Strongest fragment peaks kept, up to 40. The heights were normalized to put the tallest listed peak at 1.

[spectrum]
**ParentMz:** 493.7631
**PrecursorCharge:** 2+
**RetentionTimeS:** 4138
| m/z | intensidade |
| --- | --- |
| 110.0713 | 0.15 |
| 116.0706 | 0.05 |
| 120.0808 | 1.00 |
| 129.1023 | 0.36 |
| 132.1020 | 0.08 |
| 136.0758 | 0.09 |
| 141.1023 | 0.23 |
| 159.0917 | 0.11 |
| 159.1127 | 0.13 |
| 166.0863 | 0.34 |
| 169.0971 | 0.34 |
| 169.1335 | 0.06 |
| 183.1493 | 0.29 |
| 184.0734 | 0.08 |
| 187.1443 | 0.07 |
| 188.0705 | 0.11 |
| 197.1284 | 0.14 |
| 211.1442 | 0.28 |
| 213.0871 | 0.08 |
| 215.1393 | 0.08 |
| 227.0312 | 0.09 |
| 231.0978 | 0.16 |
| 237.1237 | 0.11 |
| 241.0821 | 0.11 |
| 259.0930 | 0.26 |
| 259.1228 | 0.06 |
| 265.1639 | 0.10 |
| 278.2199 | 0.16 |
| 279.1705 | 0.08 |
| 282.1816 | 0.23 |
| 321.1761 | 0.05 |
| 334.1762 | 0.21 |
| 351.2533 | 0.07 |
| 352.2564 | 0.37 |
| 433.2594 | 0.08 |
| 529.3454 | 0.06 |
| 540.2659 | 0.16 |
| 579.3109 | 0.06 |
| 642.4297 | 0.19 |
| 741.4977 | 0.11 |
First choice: EEIPLAPAF - 99%
Chemical formula: C47H71N9O14; Cleavages seen: 4 of 8; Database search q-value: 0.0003; Protein's organism: Homo sapiens; Residues whose order the peaks leave open: I3-A6
Assigned peaks: 166.0863 = y1, 237.1237 = y2, 334.1762 = y3, 259.0930 = b2, 241.0821 = b2-H2O, 231.0978 = a2, 282.1816 = int(PLA), 120.0808 = imm F

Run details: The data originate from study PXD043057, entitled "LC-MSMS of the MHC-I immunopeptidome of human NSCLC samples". Species sampled: Homo sapiens. Recorded for this sample: material: lung tumor tissue; clinical group: non-small cell lung carcinoma; extract: MHC class I immunoprecipitation (W6/32), eluted peptides. No protease digestion was performed before the peptides were measured. Spectra were acquired on orbitrap.